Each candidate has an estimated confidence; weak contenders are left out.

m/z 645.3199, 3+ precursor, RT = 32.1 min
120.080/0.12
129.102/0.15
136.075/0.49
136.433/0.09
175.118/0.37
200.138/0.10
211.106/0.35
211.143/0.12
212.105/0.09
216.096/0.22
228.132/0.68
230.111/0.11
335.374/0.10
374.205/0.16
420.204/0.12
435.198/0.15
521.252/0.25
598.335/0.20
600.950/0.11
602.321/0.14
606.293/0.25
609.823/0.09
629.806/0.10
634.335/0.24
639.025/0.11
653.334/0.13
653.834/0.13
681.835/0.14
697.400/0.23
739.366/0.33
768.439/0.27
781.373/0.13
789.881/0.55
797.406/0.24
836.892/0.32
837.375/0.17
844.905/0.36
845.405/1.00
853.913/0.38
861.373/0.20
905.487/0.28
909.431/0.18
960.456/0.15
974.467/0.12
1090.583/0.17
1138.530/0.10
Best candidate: VQQTD(cam)SQNAHAVFYLR (0.90)
Modified residues: carbamidomethylation on D5; Elemental formula: C84H128N26O27; Monoisotopic mass: 1932.9442 Da; Error: -3.3 ppm; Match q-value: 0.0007; Precursor neutral mass: 1932.938 Da
Annotated peaks: 175.12: y1; 598.34: y4; 697.40: y5; 768.44: y6; 905.49: y7; 1090.58: y9; 609.82: y10++; 653.33: y11++; 739.37: y12++; 789.88: y13++; 853.91: y14++; 228.13: b2; 781.37: y13-NH3++; 844.91: y14-H2O++; 845.41: y14-NH3++; 909.43: y15-NH3++; 211.11: b2-NH3; 200.14: a2; 216.10: SQ internal; 230.11: QT internal; 120.08: imm(F); 136.08: imm(Y); 653.83: y11++ 13C

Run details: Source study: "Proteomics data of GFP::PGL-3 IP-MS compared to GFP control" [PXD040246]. In terms of species, the sample is from Caenorhabditis elegans. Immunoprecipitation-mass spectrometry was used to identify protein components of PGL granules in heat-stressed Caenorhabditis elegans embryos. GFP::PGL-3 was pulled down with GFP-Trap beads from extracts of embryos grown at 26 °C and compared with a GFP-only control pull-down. Conditions of this sample: material: embryos; treatment: heat stress (26 °C); extract: GFP-Trap immunoprecipitation. The peptides come from proteins digested with trypsin. For these measurements the instrument was Orbitrap Exploris 480 and fragmentation was done by HCD.